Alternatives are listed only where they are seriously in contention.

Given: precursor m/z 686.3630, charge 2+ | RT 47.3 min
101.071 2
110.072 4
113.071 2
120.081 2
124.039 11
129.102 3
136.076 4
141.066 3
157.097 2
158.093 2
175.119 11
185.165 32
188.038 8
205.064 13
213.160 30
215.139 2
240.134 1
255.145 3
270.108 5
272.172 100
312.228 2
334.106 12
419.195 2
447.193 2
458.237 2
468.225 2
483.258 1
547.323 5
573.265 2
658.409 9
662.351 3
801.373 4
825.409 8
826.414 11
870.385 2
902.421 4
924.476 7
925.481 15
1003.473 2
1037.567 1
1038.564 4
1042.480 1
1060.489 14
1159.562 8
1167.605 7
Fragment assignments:
175.119,y1 +R
272.172,y2 +P
458.237,y4 +AD
573.265,y5 +D
801.373,y7 +DI
902.421,y8 +T
1003.473,y9 +T
1060.489,y10 +G
1159.562,y11 +V
213.160,b2 +VL
312.228,b3 +V
158.093,y1-NH3
255.145,y2-NH3
1042.480,y10-H2O
185.165,a2
129.102,int. VG-CO
157.097,int. VG
Call: VLVGTTDIDADPR
Estimated probability: 99%
Molecular formula: C58H98N16O22 | Calculated monoisotopic mass: 1370.7042 Da | Precursor error: +5.3 ppm | Matched intensity: 60% | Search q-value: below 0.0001 | Order not shown by the fragments: V1-L2, D7-I8, A10-D11
Likely also present: GM(+15.99)EIVYDTASLR [z=2] - b2 205.064, b3 334.106, b4 447.193, y5 547.323, y6 662.351, y7 825.409, y8 924.476, y9 1037.567

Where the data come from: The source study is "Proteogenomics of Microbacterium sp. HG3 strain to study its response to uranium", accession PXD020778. The sample was obtained from Microbacterium sp. Sample conditions: strain: HG3. The digest was prepared with trypsin. MS instrument: Q Exactive HF.